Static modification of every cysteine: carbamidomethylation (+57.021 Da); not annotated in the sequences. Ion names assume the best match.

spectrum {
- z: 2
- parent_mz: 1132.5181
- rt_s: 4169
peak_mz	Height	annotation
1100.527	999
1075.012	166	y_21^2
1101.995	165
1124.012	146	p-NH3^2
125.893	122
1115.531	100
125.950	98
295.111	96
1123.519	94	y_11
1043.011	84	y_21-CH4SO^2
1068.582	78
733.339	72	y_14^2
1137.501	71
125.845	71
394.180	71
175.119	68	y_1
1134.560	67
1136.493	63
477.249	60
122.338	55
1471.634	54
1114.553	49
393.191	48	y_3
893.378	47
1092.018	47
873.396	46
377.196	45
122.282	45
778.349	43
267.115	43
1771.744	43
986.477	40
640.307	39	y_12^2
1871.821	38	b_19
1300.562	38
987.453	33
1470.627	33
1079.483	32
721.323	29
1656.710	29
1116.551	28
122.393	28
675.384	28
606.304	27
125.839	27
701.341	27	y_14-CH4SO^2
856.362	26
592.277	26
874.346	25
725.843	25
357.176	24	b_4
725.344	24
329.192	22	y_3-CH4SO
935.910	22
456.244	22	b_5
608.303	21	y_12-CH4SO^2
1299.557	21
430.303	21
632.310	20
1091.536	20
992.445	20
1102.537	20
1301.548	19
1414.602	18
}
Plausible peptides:
1. DGIAVMPDADRGAELTGSDM[Oxidation]AR, 0.85
Modifications: oxidation on M20
Molecular formula: C90H150N28O36S2
Theoretical neutral mass: 2263.0209 Da
Precursor error: +0.3 ppm
Precursor neutral mass: 2263.022 Da
Order not fixed by the main ion series: G2-A4, M6-D8, A9-D10, G12-D19, M20-A21
Probably mixed in: YMVVDGQGNYGSVDGDSAAAMR [z=2] - b_2 (295.111), y_3 (377.196), b_3 (394.180), y_6 (606.304), y_8 (778.349), y_9 (893.378), y_10 (992.445), y_11 (1079.483), y_12 (1136.493), y_13 (1299.557), y_15 (1470.627)

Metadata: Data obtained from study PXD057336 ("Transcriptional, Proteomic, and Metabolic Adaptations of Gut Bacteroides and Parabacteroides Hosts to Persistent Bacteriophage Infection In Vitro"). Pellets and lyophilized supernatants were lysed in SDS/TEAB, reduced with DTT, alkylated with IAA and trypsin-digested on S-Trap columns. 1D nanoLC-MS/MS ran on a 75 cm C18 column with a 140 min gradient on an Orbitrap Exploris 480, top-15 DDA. Cleaved with trypsin. Instrument used: Orbitrap Exploris 480. Fragmentation used: HCD.